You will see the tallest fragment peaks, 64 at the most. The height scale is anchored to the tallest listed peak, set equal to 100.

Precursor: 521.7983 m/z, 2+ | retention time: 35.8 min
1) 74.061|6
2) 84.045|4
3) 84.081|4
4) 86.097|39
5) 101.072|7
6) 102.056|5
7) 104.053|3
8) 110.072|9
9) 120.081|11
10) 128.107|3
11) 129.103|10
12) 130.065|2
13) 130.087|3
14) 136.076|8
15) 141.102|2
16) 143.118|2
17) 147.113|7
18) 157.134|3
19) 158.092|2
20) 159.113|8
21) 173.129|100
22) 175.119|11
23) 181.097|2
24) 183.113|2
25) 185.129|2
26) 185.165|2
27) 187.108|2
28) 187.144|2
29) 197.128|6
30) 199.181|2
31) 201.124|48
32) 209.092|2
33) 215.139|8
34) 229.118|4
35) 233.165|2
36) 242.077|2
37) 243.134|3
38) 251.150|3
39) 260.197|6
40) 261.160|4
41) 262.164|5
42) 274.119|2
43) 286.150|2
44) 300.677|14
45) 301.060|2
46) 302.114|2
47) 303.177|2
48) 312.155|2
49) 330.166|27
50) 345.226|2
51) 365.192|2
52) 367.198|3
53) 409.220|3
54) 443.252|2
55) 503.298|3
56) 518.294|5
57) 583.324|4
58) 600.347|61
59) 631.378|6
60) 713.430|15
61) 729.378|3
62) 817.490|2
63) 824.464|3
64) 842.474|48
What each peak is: 175.119 y1+ | 303.177 y2+ | 503.298 y4+ | 600.347 y5+ | 300.677 y5++ | 713.430 y6+ | 842.474 y7+ | 201.124 b2+ | 330.166 b3+ | 443.252 b4+ | 158.092 y1-NH3+ | 286.150 y2-NH3+ | 583.324 y5-NH3+ | 824.464 y7-H2O+ | 183.113 b2-H2O+ | 312.155 b3-H2O+ | 74.061 a1+ | 173.129 a2+ | 215.139 int(EL-CO) | 229.118 int(VE) | 243.134 int(EL) | 84.045 imm E-H2O | 86.097 imm L/I | 101.072 imm Q | 102.056 imm E
Assignment: TVELPSLQR (high, 99%)
PTMs: none
Theoretical neutral mass: 1041.5819 Da
Precursor error: +0.2 ppm
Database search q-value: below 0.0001
Protein: Toxic anion resistance protein (GPY51_24100, A0A6L9JY63)
Species: Photorhabdus laumondii
Measured neutral mass: 1041.582 Da
Order not fixed by the main ion series: T1-V2, S6-L7

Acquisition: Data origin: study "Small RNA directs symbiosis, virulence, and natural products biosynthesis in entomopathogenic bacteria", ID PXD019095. The sample originates from Photorhabdus laumondii. Proteins were proteolysed with trypsin. Spectra were acquired on Q Exactive.